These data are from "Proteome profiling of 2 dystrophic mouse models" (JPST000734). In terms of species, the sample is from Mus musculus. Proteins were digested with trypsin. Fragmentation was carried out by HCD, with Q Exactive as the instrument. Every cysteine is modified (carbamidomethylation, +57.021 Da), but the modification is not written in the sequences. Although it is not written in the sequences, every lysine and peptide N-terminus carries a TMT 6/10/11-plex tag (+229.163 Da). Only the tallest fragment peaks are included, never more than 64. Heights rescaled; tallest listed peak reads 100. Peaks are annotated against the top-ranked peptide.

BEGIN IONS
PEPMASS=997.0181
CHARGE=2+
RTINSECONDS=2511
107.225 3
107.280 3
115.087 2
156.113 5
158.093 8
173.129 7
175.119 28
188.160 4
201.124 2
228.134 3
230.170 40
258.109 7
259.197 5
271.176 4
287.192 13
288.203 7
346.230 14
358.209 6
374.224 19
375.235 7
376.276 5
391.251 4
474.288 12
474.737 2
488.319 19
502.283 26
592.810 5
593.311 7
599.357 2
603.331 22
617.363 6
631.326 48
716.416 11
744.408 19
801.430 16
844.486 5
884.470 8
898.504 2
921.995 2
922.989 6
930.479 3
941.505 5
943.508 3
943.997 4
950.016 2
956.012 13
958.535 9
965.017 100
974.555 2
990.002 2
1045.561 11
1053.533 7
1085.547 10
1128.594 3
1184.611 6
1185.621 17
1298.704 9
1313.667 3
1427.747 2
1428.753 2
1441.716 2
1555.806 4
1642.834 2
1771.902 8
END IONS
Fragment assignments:
965.017  precursor-64^2+
631.326  b(4)
230.170  intact tag
175.119  y(1)
502.283  b(3)
603.331  a(4)
374.224  b(2)
744.408  b(5)
488.319  y(4)
1185.621  y(11)-64
801.430  b(6)
346.230  a(2)
287.192  b(1)
474.288  a(3)
716.416  a(5)
1045.561  y(9)
1085.547  b(9)-64
1298.704  y(12)-64
958.535  y(8)
884.470  b(7)-64
158.093  y(1)-17
173.129  internal LS-28
288.203  y(2)
375.235  y(3)
258.109  internal QE
358.209  y(3)-17
1184.611  b(10)-64
617.363  y(5)
259.197  a(1)
941.505  y(8)-17
844.486  y(7)
1555.806  y(14)-64
271.176  y(2)-17
228.134  internal VQ
201.124  internal LS
1428.753  y(13)-64 M+1
1427.747  y(13)-64
599.357  y(5)-18
1642.834  y(15)-64
1441.716  b(12)-64
Peptide matches: {"GSQELGM[Oxidation]SNVQELSLR": "99%"}
Elemental formula: C79[13C]4H142N23[15N]O30S
Theoretical neutral mass: 1992.0149 Da
Precursor error: +3.4 ppm
Intensity explained: 85%
Neutral mass: 1992.022 Da